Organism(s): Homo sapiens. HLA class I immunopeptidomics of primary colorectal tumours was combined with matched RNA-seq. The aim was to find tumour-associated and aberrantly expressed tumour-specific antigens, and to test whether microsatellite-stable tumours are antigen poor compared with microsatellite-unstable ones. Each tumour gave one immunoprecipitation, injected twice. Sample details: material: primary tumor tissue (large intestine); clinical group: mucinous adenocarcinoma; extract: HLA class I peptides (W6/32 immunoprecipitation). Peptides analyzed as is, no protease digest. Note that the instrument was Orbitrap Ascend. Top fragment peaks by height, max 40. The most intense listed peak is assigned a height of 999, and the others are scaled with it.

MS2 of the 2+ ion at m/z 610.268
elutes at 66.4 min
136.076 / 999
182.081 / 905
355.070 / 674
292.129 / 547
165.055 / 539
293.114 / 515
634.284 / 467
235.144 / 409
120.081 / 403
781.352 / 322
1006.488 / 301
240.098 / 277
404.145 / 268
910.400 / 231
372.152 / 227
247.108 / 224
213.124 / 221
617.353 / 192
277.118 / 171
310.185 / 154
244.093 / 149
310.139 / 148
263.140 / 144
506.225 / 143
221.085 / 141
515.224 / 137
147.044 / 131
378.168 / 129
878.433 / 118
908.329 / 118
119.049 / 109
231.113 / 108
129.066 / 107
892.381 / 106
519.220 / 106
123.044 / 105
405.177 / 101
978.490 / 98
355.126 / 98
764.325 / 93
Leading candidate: YVDQQFEQY
How sure: 0.99
PTMs: none | Formula: C56H74N12O19 | Backbone bonds with an ion: 7 of 8 | From protein: Septin-5 (SEPTIN5, Q99719) | Protein positions: 128-136 | Measured neutral mass: 1218.521 Da
Peak identities: 182.081 is y1+ | 310.139 is y2+ | 263.140 is b2+ | 378.168 is b3+ | 506.225 is b4+ | 634.284 is b5+ | 781.352 is b6+ | 910.400 is b7+ | 292.129 is y2-H2O+ | 293.114 is y2-NH3+ | 764.325 is b6-NH3+ | 892.381 is b7-H2O+ | 235.144 is a2+ | 244.093 is DQ internal | 277.118 is FE internal | 372.152 is DQQ internal | 405.177 is QFE internal | 519.220 is DQQF internal | 120.081 is imm. F | 136.076 is imm. Y